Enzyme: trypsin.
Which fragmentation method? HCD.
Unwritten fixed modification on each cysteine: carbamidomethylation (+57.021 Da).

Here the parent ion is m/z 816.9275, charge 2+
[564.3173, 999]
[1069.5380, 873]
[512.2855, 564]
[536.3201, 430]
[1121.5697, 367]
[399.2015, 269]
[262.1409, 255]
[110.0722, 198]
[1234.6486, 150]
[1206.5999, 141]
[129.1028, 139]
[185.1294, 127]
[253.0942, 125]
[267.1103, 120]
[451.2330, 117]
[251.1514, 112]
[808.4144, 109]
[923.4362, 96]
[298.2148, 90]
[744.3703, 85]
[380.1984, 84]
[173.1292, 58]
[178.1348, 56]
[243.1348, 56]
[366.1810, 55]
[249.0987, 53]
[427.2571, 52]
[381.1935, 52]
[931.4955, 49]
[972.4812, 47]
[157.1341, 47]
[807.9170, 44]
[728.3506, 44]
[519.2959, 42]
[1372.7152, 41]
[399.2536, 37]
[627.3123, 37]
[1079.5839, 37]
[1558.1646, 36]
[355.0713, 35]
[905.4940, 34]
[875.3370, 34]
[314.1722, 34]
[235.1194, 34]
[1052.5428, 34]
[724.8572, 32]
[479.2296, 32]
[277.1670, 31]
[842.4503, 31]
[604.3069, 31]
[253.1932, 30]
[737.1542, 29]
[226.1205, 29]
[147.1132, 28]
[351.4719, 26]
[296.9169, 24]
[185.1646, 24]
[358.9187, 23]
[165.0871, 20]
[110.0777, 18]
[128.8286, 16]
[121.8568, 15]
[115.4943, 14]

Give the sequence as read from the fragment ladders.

The uncharged mass of the precursor at m/z 816.9275 (2+) is 1631.840 Da.

Stepping through the y ions from the C-terminus, beginning from water plus a proton (19.018):
y1 147.1132: +128.0954 = K
y2 262.1409: +115.0277 = D
y3 399.2015: +137.0606 = H
y4 512.2855: +113.0840 = L/I
y5 627.3123: +115.0268 = D
y(n) 972.4812: +345.1689 = unidentified residues
y(n) 1069.5380: +97.0568 = P
y(n) 1206.5999: +137.0619 = H
The gap from the last y ion to the whole peptide (MH+) is 426.25, which corresponds to unidentified residues

b ions: N-terminus first, starting mass one proton (1.007):
b2 185.1294: +184.1221 = a gap that could be A + L/I
b3 298.2148: +113.0854 = L/I
b4 427.2571: +129.0423 = E
b5 564.3173: +137.0602 = H
b(n) 905.4940: +341.1767 = unidentified residues
b(n) 1121.5697: +216.0757 = a gap that could be D + T, or E + S
b(n) 1234.6486: +113.0789 = L/I
Subtract the last b ion from the whole peptide (MH+, less water): 380.19 = unidentified residues

Joining the ladders at b 905.4940 and y 972.4812: 244.12 = a gap that could be F + P, or L/I + M
Joining the ladders at b 905.4940 and y 627.3123: 101.05 = T

These singly charged ions give only part of the sequence: <184.1221>LEHP<244.12>TDLHDK. I and L are not distinguished.

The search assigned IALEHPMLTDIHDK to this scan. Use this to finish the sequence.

IA accounts for the 184.1221 gap (calc. 184.121).
ML accounts for the 244.12 gap (calc. 244.125).
The peptide's calculated mass is 1631.834 Da.

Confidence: confident, 99%
Interpreted peaks: 147.1132 = y1, 262.1409 = y2, 399.2015 = y3, 512.2855 = y4, 627.3123 = y5, 972.4812 = y8, 1069.5380 = y9, 1206.5999 = y10, 185.1294 = b2, 298.2148 = b3, 427.2571 = b4, 564.3173 = b5, 905.4940 = b8, 1121.5697 = b10, 1234.6486 = b11, 129.1028 = y1-H2O, 381.1935 = y3-H2O, 157.1341 = a2, 536.3201 = a5, 807.9170 = p-H2O(2+), 808.4144 = p-NH3(2+), 235.1194 = int. HP, 243.1348 = int. LE, 249.0987 = int. EH-H2O, 251.1514 = int. IH, 253.0942 = int. HD, 267.1103 = int. EH, 314.1722 = int. ALE, 366.1810 = int. DIH, 451.2330 = int. ALEH, 110.0722 = imm(H)